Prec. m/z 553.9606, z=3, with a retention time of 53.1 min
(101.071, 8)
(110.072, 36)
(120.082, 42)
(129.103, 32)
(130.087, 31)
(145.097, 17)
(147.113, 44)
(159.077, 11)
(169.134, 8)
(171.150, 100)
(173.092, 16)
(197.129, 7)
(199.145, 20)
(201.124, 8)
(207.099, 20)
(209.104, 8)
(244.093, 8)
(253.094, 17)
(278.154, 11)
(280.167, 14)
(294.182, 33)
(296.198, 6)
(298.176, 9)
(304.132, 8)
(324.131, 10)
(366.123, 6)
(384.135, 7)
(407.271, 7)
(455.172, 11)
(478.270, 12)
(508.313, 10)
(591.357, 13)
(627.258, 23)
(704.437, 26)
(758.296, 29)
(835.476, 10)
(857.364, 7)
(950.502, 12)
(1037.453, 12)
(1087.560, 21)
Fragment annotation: 147.113 is y1, 294.182 is y2, 407.271 is y3, 508.313 is y4, 704.437 is y6, 835.476 is y7, 950.502 is y8, 1087.560 is y9, 199.145 is b2, 129.103 is y1-H2O, 130.087 is y1-NH3, 171.150 is a2, 145.097 is TA-CO internal, 169.134 is PV-CO internal, 173.092 is TA internal, 197.129 is PV internal, 201.124 is VT internal, 209.104 is AH internal, 253.094 is HD internal, 280.167 is PVT-H2O internal, 298.176 is PVT internal, 304.132 is TAM internal, 324.131 is AHD internal, 384.135 is HDM internal, 455.172 is MAHD internal, 110.072 is imm. H, 120.082 is imm. F
Candidates, best first:
1. VVTAMAHDMPVTLFK (0.99)
Modifications: none | Calculated monoisotopic mass: 1658.8524 Da | Explained intensity: 77% | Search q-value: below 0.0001 | Source protein: Flavodoxin domain-containing protein (HMPREF9195_00870, A0AA87NSW8)

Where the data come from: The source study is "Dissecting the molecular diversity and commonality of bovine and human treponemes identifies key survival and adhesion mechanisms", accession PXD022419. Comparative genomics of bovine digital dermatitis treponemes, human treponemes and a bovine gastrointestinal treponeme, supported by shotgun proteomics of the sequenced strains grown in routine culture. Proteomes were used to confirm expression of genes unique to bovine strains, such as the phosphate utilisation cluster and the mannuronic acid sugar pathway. Sample details: material: cell pellet. The protease here was trypsin. Instrument: Q Exactive.